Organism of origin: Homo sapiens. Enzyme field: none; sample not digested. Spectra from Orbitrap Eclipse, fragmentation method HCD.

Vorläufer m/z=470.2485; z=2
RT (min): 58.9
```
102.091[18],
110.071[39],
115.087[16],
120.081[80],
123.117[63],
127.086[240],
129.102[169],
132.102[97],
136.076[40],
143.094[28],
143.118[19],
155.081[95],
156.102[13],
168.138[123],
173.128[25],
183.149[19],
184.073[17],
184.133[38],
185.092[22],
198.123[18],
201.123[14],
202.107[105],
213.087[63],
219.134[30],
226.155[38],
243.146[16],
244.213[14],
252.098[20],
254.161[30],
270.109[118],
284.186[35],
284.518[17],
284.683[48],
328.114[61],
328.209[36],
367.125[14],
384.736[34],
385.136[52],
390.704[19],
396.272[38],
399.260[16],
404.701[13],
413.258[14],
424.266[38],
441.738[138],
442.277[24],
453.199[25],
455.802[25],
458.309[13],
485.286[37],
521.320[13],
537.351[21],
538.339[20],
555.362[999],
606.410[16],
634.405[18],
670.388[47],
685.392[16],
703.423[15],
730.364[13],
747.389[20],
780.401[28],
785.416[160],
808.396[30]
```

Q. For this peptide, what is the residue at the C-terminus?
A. L/I, leucine or isoleucine.

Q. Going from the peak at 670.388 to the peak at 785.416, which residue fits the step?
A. Observed 115.028, residue mass 115.027, matched to aspartate (D).

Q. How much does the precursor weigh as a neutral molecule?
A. 938.482 Da, where the mass equals 2 times (m/z − 1.00728).

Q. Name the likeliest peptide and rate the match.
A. GPDDPRGLL (confidence 99%)

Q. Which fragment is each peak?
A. 132.10 is y1 +L; 458.31 is y4 +RGL; 555.36 is y5 +P; 670.39 is y6 +D; 785.42 is y7 +D; 441.74 is y8^2 +P; 155.08 is b2 +GP; 270.11 is b3 +D; 385.14 is b4 +D; 808.40 is b8; 404.70 is b8^2; 538.34 is y5-NH3; 252.10 is b3-H2O; 367.13 is b4-H2O; 127.09 is a2; 780.40 is a8; 185.09 is internal PD-CO; 213.09 is internal PD; 254.16 is internal PR; 328.11 is internal PDD; 424.27 is internal PRGL

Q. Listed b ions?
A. b2, b3, b4 and b8.

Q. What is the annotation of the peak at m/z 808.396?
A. At m/z 808.396: b8, corresponding to the first 8 residues (GPDDPRGL), charge 1+.